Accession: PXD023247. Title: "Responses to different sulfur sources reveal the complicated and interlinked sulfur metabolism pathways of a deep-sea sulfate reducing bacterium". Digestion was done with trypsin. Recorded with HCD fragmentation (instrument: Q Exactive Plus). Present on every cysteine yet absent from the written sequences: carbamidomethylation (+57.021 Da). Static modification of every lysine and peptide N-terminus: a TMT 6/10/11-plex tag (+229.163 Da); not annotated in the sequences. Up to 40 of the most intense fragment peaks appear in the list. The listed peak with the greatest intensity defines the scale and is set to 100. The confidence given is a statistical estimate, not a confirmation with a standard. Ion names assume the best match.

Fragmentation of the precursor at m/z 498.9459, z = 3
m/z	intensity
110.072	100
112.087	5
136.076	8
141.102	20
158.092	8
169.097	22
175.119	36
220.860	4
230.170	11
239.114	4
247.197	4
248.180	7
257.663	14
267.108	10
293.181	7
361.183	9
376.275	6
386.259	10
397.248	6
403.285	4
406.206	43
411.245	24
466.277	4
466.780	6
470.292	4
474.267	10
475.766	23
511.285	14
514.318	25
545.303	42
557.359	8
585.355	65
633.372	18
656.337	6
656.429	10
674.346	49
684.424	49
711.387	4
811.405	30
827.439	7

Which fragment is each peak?
y1 = 175.119; y3 = 361.183; y4 = 474.267; y5 = 545.303; y6 = 674.346; y7 = 811.405; y7^2 = 406.206; b2 = 386.259; b3 = 514.318; b4 = 585.355; b5 = 684.424; b6^2 = 411.245; b7^2 = 475.766; b8^2 = 511.285; y1-17 = 158.092; y6-18 = 656.337; a4 = 557.359; a5 = 656.429; HE-28 internal = 239.114; HE internal = 267.108; H immonium = 110.072; R-17 immonium = 112.087; whole tag = 230.170

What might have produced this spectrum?
GVQAVHEALGER
Conf.: very strong, 99%
Competing matches: none close

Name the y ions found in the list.
y1, y3, y4, y5, y6 and y7.

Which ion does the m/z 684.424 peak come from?
m/z 684.424 is labelled b5, which refers to the first 5 residues (GVQAV), charge 1+.